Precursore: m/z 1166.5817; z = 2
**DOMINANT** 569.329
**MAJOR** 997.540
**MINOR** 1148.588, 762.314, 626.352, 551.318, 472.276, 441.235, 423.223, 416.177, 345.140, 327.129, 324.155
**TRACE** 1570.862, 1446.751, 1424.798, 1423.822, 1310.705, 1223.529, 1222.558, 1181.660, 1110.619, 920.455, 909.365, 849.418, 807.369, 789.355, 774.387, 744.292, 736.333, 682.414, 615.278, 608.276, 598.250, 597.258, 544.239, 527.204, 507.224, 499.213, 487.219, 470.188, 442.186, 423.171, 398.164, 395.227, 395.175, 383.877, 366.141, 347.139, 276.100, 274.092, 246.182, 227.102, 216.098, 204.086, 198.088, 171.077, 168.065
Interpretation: GRQDSNSRYSALNVQHQMLK - tentative, 60%
Fragment annotation:
| m/z | ion |
|---|---|
| 544.239 | b5 |
| 997.540 | y8 |
| 1110.619 | y9 |
| 1181.660 | y10 |
| 1222.558 | b11 |

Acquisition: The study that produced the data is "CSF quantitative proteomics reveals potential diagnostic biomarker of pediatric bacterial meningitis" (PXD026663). Sample source (organism): Homo sapiens. Experimental condition: material: cerebrospinal fluid. The peptides come from proteins digested with trypsin. Analysis was carried out on Q Exactive. Note that fragments of known charge are reported as if singly charged.